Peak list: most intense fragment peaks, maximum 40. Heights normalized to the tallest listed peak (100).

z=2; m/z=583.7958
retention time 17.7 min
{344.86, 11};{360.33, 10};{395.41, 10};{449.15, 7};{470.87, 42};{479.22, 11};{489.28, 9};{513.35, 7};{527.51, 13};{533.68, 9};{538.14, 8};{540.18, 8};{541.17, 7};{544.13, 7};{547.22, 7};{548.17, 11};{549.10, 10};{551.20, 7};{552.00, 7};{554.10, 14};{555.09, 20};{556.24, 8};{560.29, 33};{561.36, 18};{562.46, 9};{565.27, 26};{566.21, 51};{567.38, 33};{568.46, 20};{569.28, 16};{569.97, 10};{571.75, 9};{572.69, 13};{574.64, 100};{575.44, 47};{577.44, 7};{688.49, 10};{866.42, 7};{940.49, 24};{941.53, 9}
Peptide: ILC[Trioxidation]TKAENAR
Match confidence: 90%
Close rivals: -
Modifications: trioxidation on C3; Theoretical neutral mass: 1165.5761 Da; Precursor error: +0.8 ppm; Cleavages seen: 6 of 9; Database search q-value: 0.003; Protein's organism: Homo sapiens; Residues the ladder does not order: C3-T4, N8-R10
Assigned peaks: y6++ = 344.86, y3 = 360.33, y7++ or b7-H2O++ = 395.41, y8++ = 470.87, b4 = 479.22, y4 = 489.28, y9++ = 527.51, y5 = 560.29, prec-H2O++ = 574.64, y6 = 688.49, y8 = 940.49, y8 M+1 = 941.53

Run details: Sample: Homo sapiens. Proteolytic enzyme: trypsin. The measurements used Orbitrap Fusion Lumos as the mass spectrometer and CID for fragmentation. Fragments were measured at unit resolution, so match them within 0.5 m/z.